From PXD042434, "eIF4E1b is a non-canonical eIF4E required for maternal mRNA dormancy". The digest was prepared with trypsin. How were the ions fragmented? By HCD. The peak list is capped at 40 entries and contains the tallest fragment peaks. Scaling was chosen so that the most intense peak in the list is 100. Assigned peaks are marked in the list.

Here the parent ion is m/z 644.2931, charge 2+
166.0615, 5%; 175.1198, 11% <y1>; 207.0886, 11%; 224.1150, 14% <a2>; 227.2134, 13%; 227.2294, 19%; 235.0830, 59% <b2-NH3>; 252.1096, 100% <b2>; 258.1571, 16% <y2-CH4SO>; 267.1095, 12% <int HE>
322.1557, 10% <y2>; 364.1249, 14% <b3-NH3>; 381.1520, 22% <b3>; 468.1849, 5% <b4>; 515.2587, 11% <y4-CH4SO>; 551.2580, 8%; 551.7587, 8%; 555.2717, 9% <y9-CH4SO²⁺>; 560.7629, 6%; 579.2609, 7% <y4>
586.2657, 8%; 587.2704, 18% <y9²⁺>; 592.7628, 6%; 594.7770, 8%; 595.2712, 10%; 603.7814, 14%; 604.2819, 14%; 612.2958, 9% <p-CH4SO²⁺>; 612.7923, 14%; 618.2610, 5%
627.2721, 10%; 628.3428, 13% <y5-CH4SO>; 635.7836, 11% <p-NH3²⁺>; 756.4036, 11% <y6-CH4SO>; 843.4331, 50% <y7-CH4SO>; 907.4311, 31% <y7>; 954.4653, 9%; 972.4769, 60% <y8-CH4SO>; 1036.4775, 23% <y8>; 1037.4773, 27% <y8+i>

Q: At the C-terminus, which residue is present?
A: Arginine (R)

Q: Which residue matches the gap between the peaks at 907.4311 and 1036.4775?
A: Measured gap 129.0464 versus residue mass 129.0426: a match to glutamate (E).

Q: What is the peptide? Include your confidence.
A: NHESQIQEM[+15.9949]R
ID confidence: 0.99

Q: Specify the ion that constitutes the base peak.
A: At m/z 252.1096: b2, corresponding to the first 2 residues (NH), charge 1+.

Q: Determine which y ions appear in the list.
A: y1, y2, y4, y7, y8 and y9.

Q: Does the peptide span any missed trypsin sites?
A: No.